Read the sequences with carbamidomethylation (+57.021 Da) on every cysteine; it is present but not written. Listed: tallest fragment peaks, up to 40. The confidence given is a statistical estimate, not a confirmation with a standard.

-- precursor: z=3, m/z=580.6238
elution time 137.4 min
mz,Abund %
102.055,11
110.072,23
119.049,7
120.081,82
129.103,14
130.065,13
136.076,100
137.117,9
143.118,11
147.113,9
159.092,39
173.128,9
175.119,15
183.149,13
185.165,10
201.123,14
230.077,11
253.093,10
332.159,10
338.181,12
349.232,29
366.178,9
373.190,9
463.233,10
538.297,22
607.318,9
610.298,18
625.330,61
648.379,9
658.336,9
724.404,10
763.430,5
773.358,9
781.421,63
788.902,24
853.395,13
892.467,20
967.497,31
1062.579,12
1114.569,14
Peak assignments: 110.072: Imm-H, 120.081: Imm-F, 136.076: Imm-Y, 159.092: Imm-W, 173.128: internal-SI-CO, 175.119: y1, 201.123: internal-SI, 253.093: internal-N[Deamidated]H, 338.181: y2, 366.178: internal-IN[Deamidated]H, 463.233: internal-PIN[Deamidated]H, 538.297: y4, 607.318: y5-H2O, 610.298: internal-PIN[Deamidated]HF, 625.330: y5, 724.404: y6, 773.358: b6, 781.421: y7, 788.902: y13++, 967.497: y8, 1114.569: y9
Match: YPIN[Deamidated]HFWGVSSIYR
Assignment confidence: very strong
Monoisotopic mass: 1738.8467 Da
Error: +1.6 ppm
Matched intensity: 72%
Backbone bonds with an ion: 9 of 13
Taxon: Homo sapiens
Measured neutral mass: 1738.850 Da

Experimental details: The biological source of the sample is Homo sapiens. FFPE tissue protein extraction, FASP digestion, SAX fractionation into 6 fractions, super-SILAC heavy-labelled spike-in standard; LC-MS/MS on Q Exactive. The sample: material: prostate tissue, FFPE radical prostatectomy; extract: whole cell protein extract, FASP digest; method: super-SILAC spike-in, SAX fractionation, Q Exactive. For digestion, trypsin was used. Fragmentation used: HCD.